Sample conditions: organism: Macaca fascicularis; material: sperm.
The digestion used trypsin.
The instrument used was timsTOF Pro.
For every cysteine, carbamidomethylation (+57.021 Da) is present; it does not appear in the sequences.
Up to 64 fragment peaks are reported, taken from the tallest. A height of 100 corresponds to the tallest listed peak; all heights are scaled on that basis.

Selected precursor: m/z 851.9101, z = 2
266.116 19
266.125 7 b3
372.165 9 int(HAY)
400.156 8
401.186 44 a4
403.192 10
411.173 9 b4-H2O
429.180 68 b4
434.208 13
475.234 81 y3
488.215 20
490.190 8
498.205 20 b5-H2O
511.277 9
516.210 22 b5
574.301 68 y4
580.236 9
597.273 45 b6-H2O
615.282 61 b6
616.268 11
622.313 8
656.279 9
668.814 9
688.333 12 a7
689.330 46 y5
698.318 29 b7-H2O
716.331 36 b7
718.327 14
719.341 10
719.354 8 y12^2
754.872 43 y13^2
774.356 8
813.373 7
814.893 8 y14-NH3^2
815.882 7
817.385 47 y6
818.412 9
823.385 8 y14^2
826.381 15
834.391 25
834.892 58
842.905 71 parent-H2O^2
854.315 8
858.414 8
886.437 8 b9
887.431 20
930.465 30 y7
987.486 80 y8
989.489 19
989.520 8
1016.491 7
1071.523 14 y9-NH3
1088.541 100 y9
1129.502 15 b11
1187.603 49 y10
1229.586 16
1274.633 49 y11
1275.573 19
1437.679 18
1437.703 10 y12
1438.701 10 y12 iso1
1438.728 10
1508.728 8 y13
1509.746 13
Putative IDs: {"GHAYSVTGLQDVHYR": "high"}
Mods: none
Formula: C75H111N23O23
Theoretical neutral mass: 1701.8223 Da
Share of listed intensity explained: 72%
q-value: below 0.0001
Residues the ladder does not order: H13-R15